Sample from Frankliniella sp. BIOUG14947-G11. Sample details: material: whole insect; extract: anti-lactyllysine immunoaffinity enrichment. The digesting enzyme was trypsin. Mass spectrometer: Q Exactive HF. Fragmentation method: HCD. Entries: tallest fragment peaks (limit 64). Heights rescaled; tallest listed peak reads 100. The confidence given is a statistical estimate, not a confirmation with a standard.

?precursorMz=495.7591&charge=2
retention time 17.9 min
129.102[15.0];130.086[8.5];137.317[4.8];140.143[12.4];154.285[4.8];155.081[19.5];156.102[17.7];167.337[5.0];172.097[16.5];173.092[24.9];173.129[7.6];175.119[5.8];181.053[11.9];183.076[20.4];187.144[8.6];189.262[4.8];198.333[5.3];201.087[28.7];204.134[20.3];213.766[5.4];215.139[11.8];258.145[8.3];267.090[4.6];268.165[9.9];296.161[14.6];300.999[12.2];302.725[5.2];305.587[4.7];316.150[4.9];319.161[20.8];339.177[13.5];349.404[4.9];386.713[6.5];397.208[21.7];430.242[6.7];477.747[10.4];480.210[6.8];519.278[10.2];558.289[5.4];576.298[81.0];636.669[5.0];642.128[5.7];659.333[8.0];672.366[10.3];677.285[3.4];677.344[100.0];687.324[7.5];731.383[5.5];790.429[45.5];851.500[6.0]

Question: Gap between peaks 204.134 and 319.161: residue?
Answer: For a gap of 115.027, the match is aspartate (D), with residue mass 115.027.

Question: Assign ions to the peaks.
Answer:
677.344 → y6
576.298 → y5
790.429 → y7
201.087 → b2
173.092 → a2
397.208 → b4-H2O
319.161 → y3
183.076 → b2-H2O
204.134 → y2
129.102 → y1-H2O
296.161 → b3-H2O
339.177 → y6(2+)
215.139 → LT internal
519.278 → y4
187.144 → LT-CO internal
130.086 → y1-NH3
258.145 → GK(lac) internal
659.333 → y6-H2O
386.713 → y7-H2O(2+)
558.289 → y5-H2O
316.150 → K(lac)D internal

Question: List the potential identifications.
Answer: EALTGK(lac)DGK - 90%

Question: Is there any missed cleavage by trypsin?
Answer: It has none.

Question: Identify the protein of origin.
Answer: Apolipophorins (LOC113210405, A0A9C6UD72, Frankliniella occidentalis), residues 1111 to 1119 (other genes whose proteins hold it: 1).

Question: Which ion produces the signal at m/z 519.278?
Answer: The peak at m/z 519.278 comes from y4, that is, the last 4 residues (KDGK), charge 1+.

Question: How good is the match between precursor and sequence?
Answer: A theoretical m/z of 495.7587 puts the error at +0.7 ppm.